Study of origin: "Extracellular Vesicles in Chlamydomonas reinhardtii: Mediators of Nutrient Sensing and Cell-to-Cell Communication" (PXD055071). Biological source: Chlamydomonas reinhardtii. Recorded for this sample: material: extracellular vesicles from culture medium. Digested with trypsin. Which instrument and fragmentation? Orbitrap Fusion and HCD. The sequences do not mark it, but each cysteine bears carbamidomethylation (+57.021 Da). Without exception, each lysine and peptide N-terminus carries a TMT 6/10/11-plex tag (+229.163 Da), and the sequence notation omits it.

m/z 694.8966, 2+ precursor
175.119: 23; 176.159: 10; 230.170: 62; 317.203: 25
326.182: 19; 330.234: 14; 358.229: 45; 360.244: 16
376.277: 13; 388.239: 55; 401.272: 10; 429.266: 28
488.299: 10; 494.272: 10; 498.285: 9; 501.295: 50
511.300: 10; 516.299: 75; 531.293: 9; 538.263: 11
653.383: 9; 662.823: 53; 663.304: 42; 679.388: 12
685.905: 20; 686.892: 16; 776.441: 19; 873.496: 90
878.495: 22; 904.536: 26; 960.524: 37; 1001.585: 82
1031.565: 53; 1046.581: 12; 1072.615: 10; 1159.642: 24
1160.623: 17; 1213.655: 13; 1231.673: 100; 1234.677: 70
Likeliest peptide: QASPPPAPAPAR
Estimated confidence: almost certain
Runners-up: -
Precursor mass error: +0.8 ppm
Bonds covered: 8 of 11
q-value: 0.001
Protein: Protein kinase domain-containing protein (CHLRE_12g517000v5, A0A2K3D3T4)
Measured neutral mass: 1387.779 Da
Fragment ions: 175.119 (y1); 511.300 (y5); 679.388 (y7); 776.441 (y8); 873.496 (y9); 960.524 (y10); 1031.565 (y11); 358.229 (b1); 429.266 (b2); 516.299 (b3); 878.495 (b7); 1046.581 (b9); 326.182 (y3-NH3); 494.272 (y5-NH3); 498.285 (b3-H2O); 330.234 (a1); 401.272 (a2); 488.299 (a3); 531.293 (internal PPPAPA); 230.170 (intact tag)